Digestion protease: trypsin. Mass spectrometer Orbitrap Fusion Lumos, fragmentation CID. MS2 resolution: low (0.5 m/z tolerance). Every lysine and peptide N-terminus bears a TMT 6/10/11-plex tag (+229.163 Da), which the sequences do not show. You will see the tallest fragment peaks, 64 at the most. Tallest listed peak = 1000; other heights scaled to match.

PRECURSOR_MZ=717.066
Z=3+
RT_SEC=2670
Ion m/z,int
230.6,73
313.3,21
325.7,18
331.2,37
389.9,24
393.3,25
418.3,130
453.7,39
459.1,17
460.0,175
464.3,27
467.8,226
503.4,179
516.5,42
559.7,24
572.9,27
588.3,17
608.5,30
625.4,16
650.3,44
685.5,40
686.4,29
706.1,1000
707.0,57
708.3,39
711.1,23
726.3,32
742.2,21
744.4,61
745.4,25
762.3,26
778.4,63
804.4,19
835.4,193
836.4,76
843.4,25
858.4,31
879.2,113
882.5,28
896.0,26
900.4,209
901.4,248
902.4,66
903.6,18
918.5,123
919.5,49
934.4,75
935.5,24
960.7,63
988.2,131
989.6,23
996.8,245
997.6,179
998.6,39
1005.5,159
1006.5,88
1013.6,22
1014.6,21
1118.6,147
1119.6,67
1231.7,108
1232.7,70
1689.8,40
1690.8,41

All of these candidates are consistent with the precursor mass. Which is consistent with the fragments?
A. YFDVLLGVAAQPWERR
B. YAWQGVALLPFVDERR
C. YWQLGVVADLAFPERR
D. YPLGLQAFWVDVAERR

It is B, YAWQGVALLPFVDERR. Series b and y, matched ions: 8 for A, 21 for B, 8 for C and 10 for D.

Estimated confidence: very strong, 99%
Ions assigned:
y7-NH3	901.4
b6^2	467.8
y7-H2O	900.4
b5	835.4
b7^2	503.4
y7^2	460.0
b7	1005.5
b8	1118.6
b15^2	988.2
b5^2	418.3
y7	918.5
y15^2	879.2
b9	1231.7
b7 M+1	1006.5
b5 M+1	836.4
b6	934.4
y3^2	230.6
b9 M+1	1232.7
b8 M+1	1119.6
y7-NH3 M+1	902.4
b4	778.4
y7 M+1	919.5
b3	650.3
y8^2	516.5
b13 M+1	1690.8
b13	1689.8
y2	331.2
y10^2	608.5
b2	464.3
y9^2	572.9
b1	393.3
y14^2	843.4
b8^2	559.7
b6 M+1	935.5
parent-H2O^3	711.1
y8-H2O	1013.6
y2-H2O	313.3